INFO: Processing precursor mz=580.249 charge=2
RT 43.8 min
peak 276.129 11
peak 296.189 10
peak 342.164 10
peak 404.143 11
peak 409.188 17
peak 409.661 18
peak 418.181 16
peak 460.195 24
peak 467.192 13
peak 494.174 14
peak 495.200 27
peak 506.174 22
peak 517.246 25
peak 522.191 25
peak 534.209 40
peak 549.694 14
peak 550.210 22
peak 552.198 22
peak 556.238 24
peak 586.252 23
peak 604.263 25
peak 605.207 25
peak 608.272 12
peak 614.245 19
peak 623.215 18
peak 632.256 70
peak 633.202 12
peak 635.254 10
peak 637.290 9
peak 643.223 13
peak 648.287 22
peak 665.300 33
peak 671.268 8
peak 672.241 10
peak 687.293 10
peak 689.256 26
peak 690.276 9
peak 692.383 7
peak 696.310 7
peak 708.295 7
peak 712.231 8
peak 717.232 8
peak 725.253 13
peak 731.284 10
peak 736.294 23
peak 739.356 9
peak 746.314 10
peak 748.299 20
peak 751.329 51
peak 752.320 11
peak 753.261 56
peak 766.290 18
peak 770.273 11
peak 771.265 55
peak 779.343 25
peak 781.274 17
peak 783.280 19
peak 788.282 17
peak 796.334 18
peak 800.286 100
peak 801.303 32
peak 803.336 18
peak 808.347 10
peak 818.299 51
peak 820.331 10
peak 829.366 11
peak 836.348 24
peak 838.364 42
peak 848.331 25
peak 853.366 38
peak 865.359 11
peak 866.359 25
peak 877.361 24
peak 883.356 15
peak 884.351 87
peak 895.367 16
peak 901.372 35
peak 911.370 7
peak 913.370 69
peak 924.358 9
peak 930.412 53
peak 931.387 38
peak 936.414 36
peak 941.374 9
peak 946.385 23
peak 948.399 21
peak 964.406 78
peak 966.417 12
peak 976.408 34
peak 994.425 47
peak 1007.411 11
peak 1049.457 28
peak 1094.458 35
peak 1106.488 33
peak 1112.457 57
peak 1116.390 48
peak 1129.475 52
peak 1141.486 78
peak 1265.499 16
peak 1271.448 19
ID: M[Oxidation]VLDEFDQF
Probability correct: 0.99
Calculated mass: 1158.4903 Da
Cleavages seen: 6 of 8
Taxon: Homo sapiens
Fragment matches: 276.129 y2-H2O, 556.238 y4, 586.252 b5-H2O, 604.263 b5, 751.329 b6, 752.320 b6 iso1, 783.280 y6-NH3, 800.286 y6, 801.303 y6 iso1, 838.364 a7, 848.331 b7-H2O, 866.359 b7, 895.367 y7-H2O, 913.370 y7, 930.412 b8-CH4SO, 966.417 a8, 976.408 b8-H2O, 994.425 b8

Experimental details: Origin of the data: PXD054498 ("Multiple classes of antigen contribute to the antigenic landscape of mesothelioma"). The origin of the sample is Homo sapiens. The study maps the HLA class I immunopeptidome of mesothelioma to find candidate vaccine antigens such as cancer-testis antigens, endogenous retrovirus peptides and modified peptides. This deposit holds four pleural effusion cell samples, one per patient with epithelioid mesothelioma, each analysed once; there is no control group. Conditions of this sample: material: pleural effusion cells; clinical group: epithelioid malignant pleural mesothelioma; extract: HLA class I peptides (W6/32 immunoprecipitation). No protease digestion was performed before the peptides were measured. MS instrument: Bruker Daltonics timsTOF series.